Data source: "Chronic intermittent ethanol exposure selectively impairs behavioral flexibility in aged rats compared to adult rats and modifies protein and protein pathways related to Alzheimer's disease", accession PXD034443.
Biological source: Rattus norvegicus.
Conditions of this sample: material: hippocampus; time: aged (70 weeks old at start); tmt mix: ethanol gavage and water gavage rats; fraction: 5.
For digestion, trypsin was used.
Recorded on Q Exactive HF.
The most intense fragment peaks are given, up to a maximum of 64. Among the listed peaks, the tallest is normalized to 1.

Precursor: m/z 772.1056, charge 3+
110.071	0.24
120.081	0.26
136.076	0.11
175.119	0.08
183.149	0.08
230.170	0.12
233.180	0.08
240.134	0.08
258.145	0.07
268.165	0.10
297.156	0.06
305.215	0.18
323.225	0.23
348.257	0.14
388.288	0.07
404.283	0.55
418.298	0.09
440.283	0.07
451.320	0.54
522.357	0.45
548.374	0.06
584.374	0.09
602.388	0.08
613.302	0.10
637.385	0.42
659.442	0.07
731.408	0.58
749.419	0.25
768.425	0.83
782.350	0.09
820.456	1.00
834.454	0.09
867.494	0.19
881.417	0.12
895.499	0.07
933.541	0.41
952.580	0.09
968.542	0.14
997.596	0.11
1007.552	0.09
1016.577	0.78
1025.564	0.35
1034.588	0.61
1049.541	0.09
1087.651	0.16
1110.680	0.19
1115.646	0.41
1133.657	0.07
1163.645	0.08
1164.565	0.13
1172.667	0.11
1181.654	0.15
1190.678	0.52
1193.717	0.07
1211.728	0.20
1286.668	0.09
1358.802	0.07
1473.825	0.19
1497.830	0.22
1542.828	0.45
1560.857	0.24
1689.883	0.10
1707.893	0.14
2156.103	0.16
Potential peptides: {"(+304.21)-VPTM(+15.99)ALTVGVGTVMDAK(+304.21)": "near certain"}
PTMs: a TMTpro tag on the N-terminus, oxidation on M4 and a TMTpro tag on K17; Calculated monoisotopic mass: 2313.2933 Da; Share of listed intensity explained: 64%; Bonds covered: 15 of 16; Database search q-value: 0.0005; Neutral mass: 2313.295 Da
Assigned peaks: y1 at 451.320; y2 at 522.357; y3 at 637.385; y4 at 768.425; y5 at 867.494; y6 at 968.542; y7 at 1025.564; y9 at 1181.654; b1 at 404.283; b3 at 602.388; b4 at 749.419; b5 at 820.456; b6 at 933.541; b7 at 1034.588; b8 at 1133.657; b9 at 1190.678; y7-H2O at 1007.552; y9-H2O at 1163.645; b3-H2O at 584.374; b4-H2O at 731.408; b7-H2O at 1016.577; b8-H2O at 1115.646; b9-H2O at 1172.667; internal TVG-H2O at 240.134; internal TVG at 258.145; intact tag at 305.215